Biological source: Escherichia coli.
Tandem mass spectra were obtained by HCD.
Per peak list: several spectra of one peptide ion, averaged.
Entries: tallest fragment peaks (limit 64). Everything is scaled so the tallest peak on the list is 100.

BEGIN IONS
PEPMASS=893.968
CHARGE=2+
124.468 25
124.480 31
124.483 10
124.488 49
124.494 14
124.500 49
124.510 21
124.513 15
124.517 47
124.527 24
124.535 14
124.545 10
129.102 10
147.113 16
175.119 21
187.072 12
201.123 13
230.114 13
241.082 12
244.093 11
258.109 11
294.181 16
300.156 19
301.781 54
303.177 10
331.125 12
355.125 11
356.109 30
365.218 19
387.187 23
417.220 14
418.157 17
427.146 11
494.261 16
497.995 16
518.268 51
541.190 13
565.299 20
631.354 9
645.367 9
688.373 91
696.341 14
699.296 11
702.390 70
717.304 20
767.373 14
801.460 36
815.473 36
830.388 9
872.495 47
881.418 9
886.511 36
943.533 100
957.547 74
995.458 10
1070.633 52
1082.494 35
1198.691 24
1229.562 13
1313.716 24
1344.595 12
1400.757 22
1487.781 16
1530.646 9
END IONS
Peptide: ADISSDQIAAIGI[Methyl]TNQR (confidence 0.99)
Modifications: methylation on I13
Chemical formula: C74H127N23O28
Calculated monoisotopic mass: 1785.9221 Da
Matched intensity: 37%
Organism: Escherichia coli
Residues the ladder does not order: A1-D2
Peak labels:
y1	175.119
b2	187.072
b3	300.156
y2	303.177
int(SDQ)	331.125
b4	387.187
y3	417.220
int(SSDQ)	418.157
y4	518.268
y5	645.367
b7-H2O	699.296
y6	702.390
b7	717.304
y7	815.473
b8	830.388
y8	886.511
y9	957.547
y10	1070.633
y11	1198.691
y12	1313.716
y13	1400.757
y14	1487.781